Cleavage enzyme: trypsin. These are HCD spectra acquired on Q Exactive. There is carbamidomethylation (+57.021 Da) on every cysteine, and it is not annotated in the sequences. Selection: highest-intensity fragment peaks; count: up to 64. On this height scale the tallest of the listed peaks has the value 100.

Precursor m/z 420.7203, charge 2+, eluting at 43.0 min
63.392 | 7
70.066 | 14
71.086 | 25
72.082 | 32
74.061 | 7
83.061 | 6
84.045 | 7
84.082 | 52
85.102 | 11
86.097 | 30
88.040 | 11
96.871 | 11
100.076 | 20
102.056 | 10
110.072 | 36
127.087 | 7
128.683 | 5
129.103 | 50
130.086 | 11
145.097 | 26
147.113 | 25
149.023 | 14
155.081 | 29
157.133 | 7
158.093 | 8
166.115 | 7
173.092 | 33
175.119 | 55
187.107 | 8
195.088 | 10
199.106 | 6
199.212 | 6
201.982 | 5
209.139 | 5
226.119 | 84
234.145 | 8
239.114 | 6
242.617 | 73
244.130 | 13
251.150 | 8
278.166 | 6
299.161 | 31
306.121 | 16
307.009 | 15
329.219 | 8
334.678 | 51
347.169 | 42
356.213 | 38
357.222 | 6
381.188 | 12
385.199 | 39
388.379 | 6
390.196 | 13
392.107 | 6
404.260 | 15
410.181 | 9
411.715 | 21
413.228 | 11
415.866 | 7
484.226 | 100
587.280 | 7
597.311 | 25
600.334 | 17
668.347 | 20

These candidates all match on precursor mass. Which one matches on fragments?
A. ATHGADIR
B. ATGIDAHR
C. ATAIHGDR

The answer is ATAIHGDR, option C. Per candidate, the matched b and y ions number 5 for A, 5 for B and 11 for C.

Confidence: confident, 99%
Annotated peaks: 175.119 [y1]; 347.169 [y3]; 484.226 [y4]; 242.617 [y4(2+)]; 597.311 [y5]; 299.161 [y5(2+)]; 668.347 [y6]; 334.678 [y6(2+)]; 385.199 [y7(2+)]; 173.092 [b2]; 244.130 [b3]; 158.093 [y1-17]; 155.081 [b2-18]; 226.119 [b3-18]; 145.097 [a2]; 411.715 [prec-18(2+)]; 195.088 [int(HG)]; 251.150 [int(IH)]; 74.061 [immonium T]; 86.097 [immonium L/I]; 88.040 [immonium D]; 110.072 [immonium H]